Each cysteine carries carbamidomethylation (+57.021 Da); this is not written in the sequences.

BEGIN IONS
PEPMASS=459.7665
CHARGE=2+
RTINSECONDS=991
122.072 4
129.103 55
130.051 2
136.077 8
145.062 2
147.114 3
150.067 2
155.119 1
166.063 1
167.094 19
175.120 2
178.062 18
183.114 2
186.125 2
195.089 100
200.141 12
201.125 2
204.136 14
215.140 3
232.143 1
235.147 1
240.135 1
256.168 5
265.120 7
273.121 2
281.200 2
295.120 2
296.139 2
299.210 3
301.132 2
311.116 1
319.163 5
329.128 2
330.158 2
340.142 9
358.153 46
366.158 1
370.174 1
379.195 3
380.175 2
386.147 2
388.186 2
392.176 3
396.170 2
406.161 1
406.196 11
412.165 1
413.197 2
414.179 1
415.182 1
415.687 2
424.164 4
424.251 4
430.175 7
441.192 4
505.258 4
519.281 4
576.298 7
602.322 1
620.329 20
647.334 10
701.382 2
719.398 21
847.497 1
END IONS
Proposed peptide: AKVTISDGK
Assignment confidence: 99%
Mods: none | Elemental formula: C39H71N11O14 | Precursor error: +0.3 ppm | Matched intensity: 57% | Cleavages seen: 8 of 8 | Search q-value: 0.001 | Order not shown by the fragments: none
Assignments:
147.114: y1
204.136: y2
319.163: y3
406.196: y4
519.281: y5
620.329: y6
719.398: y7
847.497: y8
424.251: y8²⁺
200.141: b2
299.210: b3
129.103: y1-H2O
186.125: y2-H2O
388.186: y4-H2O
195.089: y4-NH3²⁺
602.322: y6-H2O
701.382: y7-H2O
183.114: b2-NH3
281.200: b3-H2O
201.125: internal VT
215.140: internal TI

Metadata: Digestion: trypsin. MS instrument: Orbitrap Exploris 480 | fragmentation: HCD.